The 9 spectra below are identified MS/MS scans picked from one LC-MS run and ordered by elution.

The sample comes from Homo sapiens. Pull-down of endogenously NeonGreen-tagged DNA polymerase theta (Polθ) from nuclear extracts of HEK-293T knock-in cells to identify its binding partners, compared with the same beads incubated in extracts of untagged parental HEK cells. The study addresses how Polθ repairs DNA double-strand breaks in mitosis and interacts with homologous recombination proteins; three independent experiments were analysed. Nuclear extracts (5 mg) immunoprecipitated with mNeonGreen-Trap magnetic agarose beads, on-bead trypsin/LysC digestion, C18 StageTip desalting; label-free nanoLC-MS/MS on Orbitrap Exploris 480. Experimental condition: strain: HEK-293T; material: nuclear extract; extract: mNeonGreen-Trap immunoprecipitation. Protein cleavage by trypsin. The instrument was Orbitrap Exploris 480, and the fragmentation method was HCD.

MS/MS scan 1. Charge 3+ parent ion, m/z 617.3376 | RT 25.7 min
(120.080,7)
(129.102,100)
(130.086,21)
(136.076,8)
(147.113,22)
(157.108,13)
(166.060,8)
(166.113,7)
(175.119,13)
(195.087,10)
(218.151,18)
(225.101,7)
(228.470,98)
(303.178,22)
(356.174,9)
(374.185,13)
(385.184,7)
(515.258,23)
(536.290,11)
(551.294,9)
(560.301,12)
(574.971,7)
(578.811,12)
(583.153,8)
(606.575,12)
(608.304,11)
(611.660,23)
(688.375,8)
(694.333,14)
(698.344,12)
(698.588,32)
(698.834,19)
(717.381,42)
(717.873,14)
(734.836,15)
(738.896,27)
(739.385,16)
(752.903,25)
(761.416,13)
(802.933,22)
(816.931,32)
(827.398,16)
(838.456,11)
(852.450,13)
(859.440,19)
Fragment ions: 129.102 [y1-H2O], 717.381 [b12++], 816.931 [b14++], 752.903 [b13++], 611.660 [prec-NH3+++], 147.113 [y1], 130.086 [y1-NH3], 218.151 [y2], 852.450 [b15++], 560.301 [b9++], 536.290 [b4], 838.456 [y15-H2O++], 551.294 [b9-H2O++], 385.184 [internal NAQA]
Likeliest peptide: RHIEIRDQALSNAQAK
Confidence: 0.90
Elemental formula: C77H132N28O25
Backbone bonds with an ion: 6 of 15
Organism: Homo sapiens

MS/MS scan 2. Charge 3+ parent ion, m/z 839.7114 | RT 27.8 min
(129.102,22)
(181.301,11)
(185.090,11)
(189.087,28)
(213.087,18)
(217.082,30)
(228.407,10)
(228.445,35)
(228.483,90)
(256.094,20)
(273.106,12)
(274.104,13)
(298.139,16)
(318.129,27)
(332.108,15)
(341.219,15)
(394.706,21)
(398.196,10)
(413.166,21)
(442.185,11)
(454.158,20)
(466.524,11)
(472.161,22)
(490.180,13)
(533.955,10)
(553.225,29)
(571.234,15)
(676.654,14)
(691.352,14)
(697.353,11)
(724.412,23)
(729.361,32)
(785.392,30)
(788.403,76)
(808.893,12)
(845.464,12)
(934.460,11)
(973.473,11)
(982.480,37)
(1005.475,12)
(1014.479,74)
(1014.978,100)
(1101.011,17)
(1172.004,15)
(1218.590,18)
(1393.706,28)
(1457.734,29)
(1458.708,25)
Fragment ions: 1014.978 [y21++ isotope], 788.403 [y7], 1014.479 [y21++], 982.480 [y21-CH4SO++], 729.361 [y15++], 217.082 [b2], 1457.734 [y15], 189.087 [a2], 724.412 [y7-CH4SO], 472.161 [b5-H2O], 129.102 [y1-H2O], 413.166 [internal PAED], 394.706 [y7++], 256.094 [internal DGT-H2O], 1218.590 [y12], 298.139 [internal PAE], 332.108 [b3], 571.234 [internal PAEDGT], 691.352 [y6], 490.180 [b5], 274.104 [internal DGT], 1005.475 [y21-H2O++]
Likeliest peptide: SEDGTPAEDGTPAATGGSQPPSM[Oxidation]GRK
Confidence: 0.90
Elemental formula: C100H161N31O43S
Backbone bonds with an ion: 7 of 25
Organism: Homo sapiens

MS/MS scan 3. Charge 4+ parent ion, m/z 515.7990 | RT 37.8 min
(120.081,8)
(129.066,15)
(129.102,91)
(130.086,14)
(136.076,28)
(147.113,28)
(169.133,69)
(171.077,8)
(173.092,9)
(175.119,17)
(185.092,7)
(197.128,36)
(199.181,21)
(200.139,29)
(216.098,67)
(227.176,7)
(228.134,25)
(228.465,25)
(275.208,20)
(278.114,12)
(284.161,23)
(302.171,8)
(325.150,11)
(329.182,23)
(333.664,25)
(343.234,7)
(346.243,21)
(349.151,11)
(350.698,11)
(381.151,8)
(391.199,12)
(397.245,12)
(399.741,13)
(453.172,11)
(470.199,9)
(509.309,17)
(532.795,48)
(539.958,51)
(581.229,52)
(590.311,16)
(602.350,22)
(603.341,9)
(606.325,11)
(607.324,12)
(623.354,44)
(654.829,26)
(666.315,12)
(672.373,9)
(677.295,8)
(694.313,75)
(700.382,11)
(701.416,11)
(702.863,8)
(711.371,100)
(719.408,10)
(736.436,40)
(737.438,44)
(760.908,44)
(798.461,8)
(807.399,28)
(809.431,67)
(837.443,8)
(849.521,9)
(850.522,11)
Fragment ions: 129.102 [y1-H2O], 623.354 [b13-NH3++], 147.113 [y1], 602.350 [y6], 130.086 [y1-NH3], 399.741 [y8++], 701.416 [y7], 798.461 [y8], 343.234 [y3]
Likeliest peptide: KSPSGPVKSPPLSPVGTTPVK
Confidence: 0.90
Elemental formula: C93H158N24O28
Backbone bonds with an ion: 5 of 20
Organism: Homo sapiens
Probably mixed in: AEHDQLLLNYAKK, 3+, precursor 514.95. Ions: 275.208 [y2], 346.243 [y3], 453.172 [b4], 509.309 [y4], 581.229 [b5], 694.313 [b6], 736.436 [y6], 807.399 [b7], 849.521 [y7]

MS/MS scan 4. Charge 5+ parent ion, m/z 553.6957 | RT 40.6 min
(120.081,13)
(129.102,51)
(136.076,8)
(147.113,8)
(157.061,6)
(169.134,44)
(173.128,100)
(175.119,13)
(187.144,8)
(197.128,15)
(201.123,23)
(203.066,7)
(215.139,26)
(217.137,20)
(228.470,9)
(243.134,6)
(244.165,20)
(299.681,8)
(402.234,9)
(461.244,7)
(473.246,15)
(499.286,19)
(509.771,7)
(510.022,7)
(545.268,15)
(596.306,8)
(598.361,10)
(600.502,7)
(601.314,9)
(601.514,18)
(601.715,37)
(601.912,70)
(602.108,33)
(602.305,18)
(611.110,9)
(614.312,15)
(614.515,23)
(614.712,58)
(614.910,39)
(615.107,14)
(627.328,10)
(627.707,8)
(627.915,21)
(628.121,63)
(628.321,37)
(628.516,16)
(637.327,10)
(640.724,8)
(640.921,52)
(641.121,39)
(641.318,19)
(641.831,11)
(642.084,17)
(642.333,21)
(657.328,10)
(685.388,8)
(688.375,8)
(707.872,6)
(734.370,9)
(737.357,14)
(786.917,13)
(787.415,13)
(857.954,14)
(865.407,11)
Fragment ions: 173.128 [a2], 129.102 [y1-H2O], 201.123 [b2], 244.165 [y2], 857.954 [y16++], 787.415 [y14++ isotope], 120.081 [Imm-F], 786.917 [y14++], 598.361 [y6], 402.234 [y4], 685.388 [y7], 299.681 [y6++], 147.113 [y1]
Likeliest peptide: SLSDTAKPHIAAPFKEEEKSPVSAPK
Confidence: 0.90
Elemental formula: C123H198N32O40
Backbone bonds with an ion: 8 of 25
Organism: Homo sapiens

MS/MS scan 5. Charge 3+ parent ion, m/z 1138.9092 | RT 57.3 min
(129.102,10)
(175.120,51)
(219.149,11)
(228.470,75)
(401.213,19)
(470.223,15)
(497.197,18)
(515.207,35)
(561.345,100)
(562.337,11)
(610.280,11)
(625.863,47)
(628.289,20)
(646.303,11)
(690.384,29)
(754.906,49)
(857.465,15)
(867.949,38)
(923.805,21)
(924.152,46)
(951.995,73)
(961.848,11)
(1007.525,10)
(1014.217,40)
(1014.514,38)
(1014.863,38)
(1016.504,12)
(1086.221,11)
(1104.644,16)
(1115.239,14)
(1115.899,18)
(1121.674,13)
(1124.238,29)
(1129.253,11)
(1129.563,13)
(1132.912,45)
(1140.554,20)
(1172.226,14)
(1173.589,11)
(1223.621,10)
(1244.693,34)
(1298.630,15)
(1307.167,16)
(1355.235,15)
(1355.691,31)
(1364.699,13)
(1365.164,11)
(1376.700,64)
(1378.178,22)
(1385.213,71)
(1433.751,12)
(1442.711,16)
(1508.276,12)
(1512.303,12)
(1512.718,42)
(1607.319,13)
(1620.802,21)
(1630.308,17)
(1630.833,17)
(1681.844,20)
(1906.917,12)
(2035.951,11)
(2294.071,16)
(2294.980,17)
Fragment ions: 561.345 [y9++], 951.995 [y16++], 1385.213 [y23++], 1376.700 [y23-NH3++], 175.120 [y1], 754.906 [y12++], 625.863 [y10++], 1132.912 [prec-H2O+++], 1512.718 [b14], 867.949 [y14++], 515.207 [b6-H2O], 690.384 [y11++], 1620.802 [b29++], 628.289 [b7-H2O], 401.213 [y3], 1104.644 [y9-NH3], 2294.071 [b21], 1121.674 [y9], 1906.917 [b18], 1016.504 [y17++], 646.303 [b7], 2035.951 [b19], 1086.221 [y28+++], 1007.525 [y17-H2O++]
Likeliest peptide: ASSEGTIPQVQREEPAPEEEEPLLLQRPER
Confidence: 0.90
Elemental formula: C145H236N42O53
Backbone bonds with an ion: 11 of 29
Organism: Homo sapiens

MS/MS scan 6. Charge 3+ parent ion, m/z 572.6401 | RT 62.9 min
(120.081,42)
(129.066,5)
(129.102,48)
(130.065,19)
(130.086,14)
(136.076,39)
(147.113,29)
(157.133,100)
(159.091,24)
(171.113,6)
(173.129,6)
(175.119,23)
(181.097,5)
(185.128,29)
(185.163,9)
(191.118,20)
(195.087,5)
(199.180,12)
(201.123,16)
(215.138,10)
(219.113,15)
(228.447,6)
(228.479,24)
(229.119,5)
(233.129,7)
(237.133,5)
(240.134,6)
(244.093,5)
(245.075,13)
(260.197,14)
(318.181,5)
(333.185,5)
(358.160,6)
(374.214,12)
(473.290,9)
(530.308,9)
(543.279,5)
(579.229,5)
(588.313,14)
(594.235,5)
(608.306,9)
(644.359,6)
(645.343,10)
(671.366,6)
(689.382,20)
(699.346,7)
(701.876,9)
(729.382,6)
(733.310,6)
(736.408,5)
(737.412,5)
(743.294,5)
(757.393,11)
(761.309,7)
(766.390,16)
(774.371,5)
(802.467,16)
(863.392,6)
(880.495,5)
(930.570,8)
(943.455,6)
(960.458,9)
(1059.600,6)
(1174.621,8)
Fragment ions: 157.133 [a2], 129.102 [y1-H2O], 185.128 [b2], 147.113 [y1], 689.382 [y6], 766.390 [y13++], 802.467 [y7], 130.086 [y1-NH3], 260.197 [y2], 757.393 [y13-H2O++], 701.876 [y12++], 530.308 [y9++], 1174.621 [y10], 930.570 [y8], 358.160 [internal LED], 644.359 [y11++], 1059.600 [y9], 671.366 [y6-H2O]
Likeliest peptide: ALEDIDEKISNEVLK
Confidence: 0.99
Elemental formula: C74H126N18O28
Backbone bonds with an ion: 10 of 14
Organism: Homo sapiens

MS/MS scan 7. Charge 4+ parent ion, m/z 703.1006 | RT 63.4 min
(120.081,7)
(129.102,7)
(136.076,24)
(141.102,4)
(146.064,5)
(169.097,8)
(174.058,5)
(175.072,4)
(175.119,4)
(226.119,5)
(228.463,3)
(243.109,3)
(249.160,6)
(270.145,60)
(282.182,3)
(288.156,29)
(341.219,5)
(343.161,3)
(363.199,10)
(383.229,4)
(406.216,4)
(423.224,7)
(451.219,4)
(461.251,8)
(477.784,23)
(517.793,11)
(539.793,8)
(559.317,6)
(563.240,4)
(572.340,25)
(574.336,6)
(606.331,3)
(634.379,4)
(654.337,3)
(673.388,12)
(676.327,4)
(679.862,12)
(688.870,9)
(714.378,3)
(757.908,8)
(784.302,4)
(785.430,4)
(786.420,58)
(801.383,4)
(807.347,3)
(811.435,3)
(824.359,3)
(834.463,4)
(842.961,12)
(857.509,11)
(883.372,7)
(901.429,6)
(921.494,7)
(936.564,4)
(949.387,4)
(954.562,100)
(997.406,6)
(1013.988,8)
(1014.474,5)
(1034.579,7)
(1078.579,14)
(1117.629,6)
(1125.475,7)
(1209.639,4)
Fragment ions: 786.420 [y15++], 842.961 [y16++], 679.862 [y12++], 363.199 [y3], 757.908 [y14++], 883.372 [b8], 120.081 [Imm-F], 423.224 [internal PLPD], 1125.475 [b10], 174.058 [b1], 146.064 [a1], 175.119 [y1], 784.302 [b7], 563.240 [b10++], 606.331 [y11++]
Likeliest peptide: [Acetyl]-MQNSHSGVNQLGGVFVNGRPLPDSTR
Confidence: 0.90
Elemental formula: C118H189N39O39S
Backbone bonds with an ion: 10 of 25
Organism: Homo sapiens
Probably mixed in: KPGYHAPVALLNDIPQSTEQYDPFAEHRPPK, 5+, precursor 703.96. Ions: 341.219 [y3], 634.379 [y5], 654.337 [b6], 834.463 [y7], 921.494 [b9], 1034.579 [b10], 1078.579 [y9]

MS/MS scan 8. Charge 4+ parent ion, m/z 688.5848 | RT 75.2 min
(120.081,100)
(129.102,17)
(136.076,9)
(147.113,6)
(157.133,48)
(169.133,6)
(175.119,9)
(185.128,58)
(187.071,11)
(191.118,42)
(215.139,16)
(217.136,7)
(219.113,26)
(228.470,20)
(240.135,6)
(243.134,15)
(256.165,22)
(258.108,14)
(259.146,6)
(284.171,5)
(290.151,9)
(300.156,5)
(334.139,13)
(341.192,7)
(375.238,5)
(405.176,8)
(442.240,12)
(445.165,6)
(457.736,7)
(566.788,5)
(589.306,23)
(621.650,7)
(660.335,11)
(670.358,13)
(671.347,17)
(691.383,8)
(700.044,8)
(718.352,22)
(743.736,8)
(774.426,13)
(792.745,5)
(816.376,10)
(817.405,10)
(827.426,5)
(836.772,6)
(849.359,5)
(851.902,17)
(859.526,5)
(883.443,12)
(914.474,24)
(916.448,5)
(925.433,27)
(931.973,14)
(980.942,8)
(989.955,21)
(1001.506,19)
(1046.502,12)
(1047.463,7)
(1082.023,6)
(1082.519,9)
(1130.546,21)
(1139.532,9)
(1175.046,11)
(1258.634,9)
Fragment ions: 120.081 [Imm-F], 185.128 [b2], 157.133 [a2], 191.118 [internal AF-CO], 925.433 [y16++], 219.113 [internal AF], 914.474 [y8], 589.306 [b6], 718.352 [y6], 256.165 [b3], 1130.546 [y10], 989.955 [y17++], 1001.506 [y9], 129.102 [y1-H2O], 851.902 [y15++], 215.139 [internal LE-CO], 243.134 [internal LE], 258.108 [internal ADA], 334.139 [internal FAD], 1046.502 [y18++], 442.240 [y4], 1175.046 [y21++], 660.335 [b7], 187.071 [internal AD], 816.376 [y14++], 1082.519 [b20++ isotope], 290.151 [internal AAF], 1139.532 [y20++], 1258.634 [y11], 405.176 [internal AFAD], 980.942 [y17-H2O++], 457.736 [y8++], 341.192 [y3], 147.113 [y1], 1082.023 [b20++], 284.171 [y2], 300.156 [internal DAL]
Likeliest peptide: LAAFADALEFADEEKESPVEFTGHK
Confidence: 0.99
Elemental formula: C124H183N29O42
Backbone bonds with an ion: 20 of 24
Organism: Homo sapiens

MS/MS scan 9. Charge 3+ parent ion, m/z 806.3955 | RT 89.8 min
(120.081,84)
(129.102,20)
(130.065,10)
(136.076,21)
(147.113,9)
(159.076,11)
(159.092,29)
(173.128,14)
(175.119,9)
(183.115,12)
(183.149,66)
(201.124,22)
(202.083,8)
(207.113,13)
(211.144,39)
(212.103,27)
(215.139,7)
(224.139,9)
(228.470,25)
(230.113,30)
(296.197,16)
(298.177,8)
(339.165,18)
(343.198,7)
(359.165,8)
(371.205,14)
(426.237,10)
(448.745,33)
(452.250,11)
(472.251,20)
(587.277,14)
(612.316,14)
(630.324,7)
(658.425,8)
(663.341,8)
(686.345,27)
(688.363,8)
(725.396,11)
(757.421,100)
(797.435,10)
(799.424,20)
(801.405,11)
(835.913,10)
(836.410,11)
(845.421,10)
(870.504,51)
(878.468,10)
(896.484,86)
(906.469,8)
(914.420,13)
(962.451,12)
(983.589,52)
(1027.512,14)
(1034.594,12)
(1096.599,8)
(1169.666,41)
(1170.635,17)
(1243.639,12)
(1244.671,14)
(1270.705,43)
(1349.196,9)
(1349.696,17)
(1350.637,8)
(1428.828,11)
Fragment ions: 120.081 [Imm-F], 159.092 [Imm-W], 136.076 [Imm-Y], 129.102 [y1-H2O], 1027.512 [y8], 914.420 [y7], 962.451 [b9], 426.237 [b4-NH3], 147.113 [y1], 202.083 [b2], 343.198 [y3-NH3]
Likeliest peptide: SNLKDPSYGWEILDEFYNVK
Confidence: 0.90
Elemental formula: C112H161N25O35
Backbone bonds with an ion: 5 of 19
Organism: Homo sapiens
Probably mixed in: ISLPLPNFSSLNLRETNLDSLPLVDTHSK, 4+, precursor 805.94. Ions: 201.124 [b2], 371.205 [y3], 472.251 [y4], 587.277 [y5], 686.345 [y6], 896.484 [y8], 1096.599 [y10]